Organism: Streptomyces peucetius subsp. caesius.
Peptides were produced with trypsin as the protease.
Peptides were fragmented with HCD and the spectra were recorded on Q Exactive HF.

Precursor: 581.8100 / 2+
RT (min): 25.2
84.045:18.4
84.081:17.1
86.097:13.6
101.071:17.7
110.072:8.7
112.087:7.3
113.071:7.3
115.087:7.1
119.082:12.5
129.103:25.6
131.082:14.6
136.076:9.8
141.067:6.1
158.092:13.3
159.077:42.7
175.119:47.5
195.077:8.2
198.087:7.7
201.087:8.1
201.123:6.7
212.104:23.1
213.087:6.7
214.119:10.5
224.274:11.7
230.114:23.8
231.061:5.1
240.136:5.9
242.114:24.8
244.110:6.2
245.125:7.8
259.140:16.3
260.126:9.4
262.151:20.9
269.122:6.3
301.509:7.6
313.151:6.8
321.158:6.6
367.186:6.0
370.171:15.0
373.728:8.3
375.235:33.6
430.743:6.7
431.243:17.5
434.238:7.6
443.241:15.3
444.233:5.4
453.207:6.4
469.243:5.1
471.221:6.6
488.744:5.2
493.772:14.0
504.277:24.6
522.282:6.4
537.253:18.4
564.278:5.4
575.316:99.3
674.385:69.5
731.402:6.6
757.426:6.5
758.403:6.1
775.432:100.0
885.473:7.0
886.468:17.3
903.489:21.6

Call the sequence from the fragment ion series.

Precursor m/z 581.8100 at 2+ works out to 1161.605 Da neutral mass.

y series (read from the C-terminus; start 19.018, water plus a proton):
y1 175.119: +156.101 = R
y2 262.151: +87.032 = S
y3 375.235: +113.084 = L/I
y4 504.277: +129.042 = E
y5 575.316: +71.039 = A
y6 674.385: +99.069 = V
y7 775.432: +101.047 = T
y8 903.489: +128.057 = Q
Subtract the last y ion from the whole peptide (MH+): 259.12 = perhaps K + M (order unknown)

b series, read from the N-terminus, beginning at a proton (1.007):
b2 159.077: +158.070 = perhaps A + S, or G + T (order unknown)
b3 260.126: +101.049 = T

These steps get as far as [158.070 Da]TQTVAELSR, leaving the gaps open. Mass does not tell L from I, so L stands for either.

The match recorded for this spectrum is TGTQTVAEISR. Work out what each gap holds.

- TG: calculated 158.069, observed 158.070
Its calculated mass is 1161.599 Da, and the precursor gives 1161.605.

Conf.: 99%
Identified fragments: y7 775.432; y5 575.316; y6 674.385; y1 175.119; b2 159.077; y3 375.235; b3-H2O 242.114; y4 504.277; TQ internal 230.114; TQ-H2O internal 212.104; y8 903.489; y2 262.151; imm E-H2O 84.045; imm Q 101.071; y8-NH3 886.468; y8-H2O++ 443.241; b4-H2O 370.171; a2 131.082; y9-H2O++ 493.772; imm L/I 86.097; y1-NH3 158.092; b3 260.126; AE internal 201.087; y2-NH3 245.125; imm R-NH3 112.087; y8-H2O 885.473; TV internal 201.123; b5-H2O 471.221; y7-H2O 757.426; y10-H2O++ 522.282; y7-NH3 758.403; b2-H2O 141.067